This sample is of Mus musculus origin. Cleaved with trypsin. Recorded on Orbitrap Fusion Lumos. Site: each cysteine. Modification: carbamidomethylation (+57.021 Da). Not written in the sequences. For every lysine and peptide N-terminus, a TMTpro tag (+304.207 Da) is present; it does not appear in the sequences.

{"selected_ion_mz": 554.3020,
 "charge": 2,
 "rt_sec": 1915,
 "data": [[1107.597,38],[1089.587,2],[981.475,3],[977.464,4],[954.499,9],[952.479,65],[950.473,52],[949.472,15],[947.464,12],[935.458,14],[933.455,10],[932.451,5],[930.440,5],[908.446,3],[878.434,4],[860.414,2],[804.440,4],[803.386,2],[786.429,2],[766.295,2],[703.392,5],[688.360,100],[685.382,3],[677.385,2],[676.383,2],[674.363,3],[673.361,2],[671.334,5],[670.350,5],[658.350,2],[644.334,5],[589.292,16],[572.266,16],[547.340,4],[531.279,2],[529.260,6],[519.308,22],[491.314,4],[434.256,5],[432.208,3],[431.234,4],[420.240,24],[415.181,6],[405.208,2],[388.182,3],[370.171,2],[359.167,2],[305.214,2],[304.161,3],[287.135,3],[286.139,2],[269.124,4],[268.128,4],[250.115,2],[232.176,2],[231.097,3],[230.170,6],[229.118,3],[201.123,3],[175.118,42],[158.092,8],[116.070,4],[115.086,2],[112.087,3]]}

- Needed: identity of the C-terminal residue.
  Residue: arginine (R).

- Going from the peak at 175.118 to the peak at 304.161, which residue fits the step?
  Taking the difference yields 129.043, in agreement with glutamate (E), residue mass 129.043.

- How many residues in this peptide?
  It has 7 residues.

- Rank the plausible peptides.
  DVPSTER - firm, 99%

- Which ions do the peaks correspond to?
  112.087 immonium R-17
158.092 y1-17
175.118 y1
231.097 int TE
268.128 int PST-18
286.139 int PST
287.135 y2-17
304.161 y2
305.214 intact tag
388.182 y3-17
405.208 y3
415.181 int PSTE
420.240 b1
491.314 a2
519.308 b2
572.266 y5-17
589.292 y5
670.350 y6-18
671.334 y6-17
685.382 b4-18
688.360 y6
703.392 b4
786.429 b5-18
804.440 b5
1107.597 parent

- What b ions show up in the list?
  b1, b2, b4 and b5.